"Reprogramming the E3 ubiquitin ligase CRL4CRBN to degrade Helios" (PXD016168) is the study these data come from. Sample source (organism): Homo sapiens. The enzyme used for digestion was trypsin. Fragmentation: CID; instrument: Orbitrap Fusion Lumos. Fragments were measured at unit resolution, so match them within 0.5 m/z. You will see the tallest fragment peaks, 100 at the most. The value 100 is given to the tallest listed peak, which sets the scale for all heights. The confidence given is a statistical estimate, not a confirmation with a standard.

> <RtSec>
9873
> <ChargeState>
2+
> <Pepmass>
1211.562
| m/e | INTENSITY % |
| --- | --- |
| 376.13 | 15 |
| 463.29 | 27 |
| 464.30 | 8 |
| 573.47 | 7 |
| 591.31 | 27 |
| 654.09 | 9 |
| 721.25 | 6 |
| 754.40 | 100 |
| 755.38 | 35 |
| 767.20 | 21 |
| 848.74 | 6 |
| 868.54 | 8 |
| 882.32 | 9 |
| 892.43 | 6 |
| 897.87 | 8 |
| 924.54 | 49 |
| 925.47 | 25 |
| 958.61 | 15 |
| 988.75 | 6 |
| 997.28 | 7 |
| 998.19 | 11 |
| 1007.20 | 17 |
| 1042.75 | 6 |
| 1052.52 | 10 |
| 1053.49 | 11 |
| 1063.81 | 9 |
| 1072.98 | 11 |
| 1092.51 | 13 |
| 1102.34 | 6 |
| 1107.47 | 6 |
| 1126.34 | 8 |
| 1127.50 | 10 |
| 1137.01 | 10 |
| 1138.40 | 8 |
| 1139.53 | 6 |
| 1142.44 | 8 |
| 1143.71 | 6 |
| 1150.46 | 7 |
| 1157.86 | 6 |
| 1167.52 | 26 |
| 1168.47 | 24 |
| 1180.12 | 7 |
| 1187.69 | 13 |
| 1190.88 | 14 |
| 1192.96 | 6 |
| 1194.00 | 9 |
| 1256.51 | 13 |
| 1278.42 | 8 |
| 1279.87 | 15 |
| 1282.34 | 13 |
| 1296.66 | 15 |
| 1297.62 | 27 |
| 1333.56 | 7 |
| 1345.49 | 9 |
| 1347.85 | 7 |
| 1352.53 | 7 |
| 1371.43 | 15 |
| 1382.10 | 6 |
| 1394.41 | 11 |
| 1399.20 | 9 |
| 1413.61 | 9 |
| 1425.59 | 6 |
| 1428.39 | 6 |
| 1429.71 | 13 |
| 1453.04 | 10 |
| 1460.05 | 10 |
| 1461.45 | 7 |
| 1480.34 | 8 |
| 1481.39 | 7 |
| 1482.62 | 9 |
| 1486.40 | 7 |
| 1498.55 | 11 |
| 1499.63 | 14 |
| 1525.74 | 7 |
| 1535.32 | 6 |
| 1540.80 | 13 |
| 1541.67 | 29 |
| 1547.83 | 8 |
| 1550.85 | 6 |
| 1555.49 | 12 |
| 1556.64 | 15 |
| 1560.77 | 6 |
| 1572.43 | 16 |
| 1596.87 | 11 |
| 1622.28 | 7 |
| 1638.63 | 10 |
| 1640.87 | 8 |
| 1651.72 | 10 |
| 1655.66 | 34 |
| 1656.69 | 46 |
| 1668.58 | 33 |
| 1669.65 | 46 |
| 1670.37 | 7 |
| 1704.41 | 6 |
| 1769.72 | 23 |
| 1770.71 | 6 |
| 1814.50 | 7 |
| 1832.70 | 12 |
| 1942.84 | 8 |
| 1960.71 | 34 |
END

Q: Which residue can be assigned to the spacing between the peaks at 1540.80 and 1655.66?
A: Spacing 114.86 -> aspartate (D), residue mass 115.03.

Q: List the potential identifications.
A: DYLDFLDDEEDQGIYQSK[+229.1629], confident

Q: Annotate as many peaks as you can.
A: y1 (376.13); y2 (463.29); y2 iso1 (464.30); y3 (591.31); b5 (654.09); y4 (754.40); y4 iso1 (755.38); b6 (767.20); b7 (882.32); y6 (924.54); y6 iso1 (925.47); y14 2+ (958.61); b8 (997.28); y7 (1052.52); y16 2+ (1072.98); b9 (1126.34); y8-NH3 (1150.46); y8 (1167.52); y8 iso1 (1168.47); y9 (1296.66); b11-H2O (1352.53); y10 (1425.59); b12 (1498.55); y11 (1540.80); b13 (1555.49); y12-NH3 (1638.63); y12 (1655.66); b14 (1668.58)

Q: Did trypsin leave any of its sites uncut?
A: No missed cleavages.

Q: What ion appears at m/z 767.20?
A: The peak at m/z 767.20 comes from b6, that is, the first 6 residues (DYLDFL), charge 1+.

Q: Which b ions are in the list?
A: b5, b6, b7, b8, b9, b12, b13 and b14.

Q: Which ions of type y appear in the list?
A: y1, y2, y3, y4, y6, y7, y8, y9, y10, y11, y12, y14 and y16.